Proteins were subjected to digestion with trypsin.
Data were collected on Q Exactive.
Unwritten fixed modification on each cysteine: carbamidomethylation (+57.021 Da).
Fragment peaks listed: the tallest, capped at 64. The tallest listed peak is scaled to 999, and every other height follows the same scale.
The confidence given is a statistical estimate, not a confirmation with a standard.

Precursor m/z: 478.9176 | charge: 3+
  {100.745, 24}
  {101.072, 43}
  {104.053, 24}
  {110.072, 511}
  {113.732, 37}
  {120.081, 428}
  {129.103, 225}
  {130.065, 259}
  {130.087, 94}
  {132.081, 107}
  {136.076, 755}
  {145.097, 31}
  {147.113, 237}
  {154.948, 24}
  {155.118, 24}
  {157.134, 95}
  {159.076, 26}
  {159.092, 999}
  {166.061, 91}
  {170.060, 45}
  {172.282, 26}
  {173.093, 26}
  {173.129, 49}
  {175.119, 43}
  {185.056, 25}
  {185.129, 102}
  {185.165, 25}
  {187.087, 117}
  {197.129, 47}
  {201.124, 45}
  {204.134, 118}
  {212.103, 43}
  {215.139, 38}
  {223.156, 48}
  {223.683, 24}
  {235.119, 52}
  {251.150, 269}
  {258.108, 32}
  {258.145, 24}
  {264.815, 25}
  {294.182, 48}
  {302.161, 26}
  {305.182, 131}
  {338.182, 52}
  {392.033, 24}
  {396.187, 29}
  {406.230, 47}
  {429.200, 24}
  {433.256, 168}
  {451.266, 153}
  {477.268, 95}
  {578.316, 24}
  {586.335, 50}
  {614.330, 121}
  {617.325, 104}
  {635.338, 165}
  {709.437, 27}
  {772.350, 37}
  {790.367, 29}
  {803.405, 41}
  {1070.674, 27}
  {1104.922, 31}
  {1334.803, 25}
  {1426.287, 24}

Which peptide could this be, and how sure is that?
- HLSLYWGTATTGK, 0.99

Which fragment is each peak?
ion	m/z
y1	147.113
y2	204.134
y3	305.182
y4	406.230
y5	477.268
y6	578.316
y7	635.338
b2	251.150
b3	338.182
b4	451.266
b5	614.330
y1-H2O	129.103
y1-NH3	130.087
y7-H2O	617.325
y8-H2O	803.405
b4-H2O	433.256
a2	223.156
a5	586.335
internal TA-CO	145.097
internal GT	159.076
internal TA	173.093
internal LS-CO	173.129
internal LS	201.124
imm H	110.072
imm Y	136.076
imm W	159.092

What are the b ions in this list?
b2, b3, b4 and b5.

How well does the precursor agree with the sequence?
The calculated m/z is 478.9174, so the error is +0.5 ppm.

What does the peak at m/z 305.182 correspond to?
The peak at m/z 305.182 belongs to y3, i.e. the last 3 residues (TGK), charge 1+.

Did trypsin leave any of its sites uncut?
No missed sites.